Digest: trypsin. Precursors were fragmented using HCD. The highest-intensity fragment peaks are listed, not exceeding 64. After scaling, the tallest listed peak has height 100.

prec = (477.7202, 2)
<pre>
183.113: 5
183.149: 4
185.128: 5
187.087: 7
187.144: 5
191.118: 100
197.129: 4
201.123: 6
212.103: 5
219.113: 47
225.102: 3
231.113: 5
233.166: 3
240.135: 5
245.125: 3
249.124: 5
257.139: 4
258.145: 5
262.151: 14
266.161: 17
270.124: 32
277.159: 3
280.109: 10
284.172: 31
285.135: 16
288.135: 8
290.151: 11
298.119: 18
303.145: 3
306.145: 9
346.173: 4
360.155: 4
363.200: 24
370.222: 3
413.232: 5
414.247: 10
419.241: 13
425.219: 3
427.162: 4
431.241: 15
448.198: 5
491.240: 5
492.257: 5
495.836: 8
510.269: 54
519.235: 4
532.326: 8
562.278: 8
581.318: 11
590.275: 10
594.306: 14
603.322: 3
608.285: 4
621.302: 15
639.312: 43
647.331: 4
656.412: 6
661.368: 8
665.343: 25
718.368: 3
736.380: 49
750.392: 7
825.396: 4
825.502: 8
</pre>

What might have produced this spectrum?
EWEFTSR
Confidence: secure
Alternative assignments: none

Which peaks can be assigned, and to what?
y4+ = 510.27, y5+ = 639.31, y3+ = 363.20, b2-H2O+ = 298.12, y5-H2O+ = 621.30, y2+ = 262.15, a2+ = 288.14, y4-H2O+ = 492.26, y3-NH3+ = 346.17, b3-H2O+ = 427.16, y6+ = 825.40, y2-NH3+ = 245.13
Probably mixed in: AFAAYFHK (2+), giving b2+ = 219.11, y2+ = 284.17, b3+ = 290.15, y3+ = 431.24, y4+ = 594.31, y5+ = 665.34, y6+ = 736.38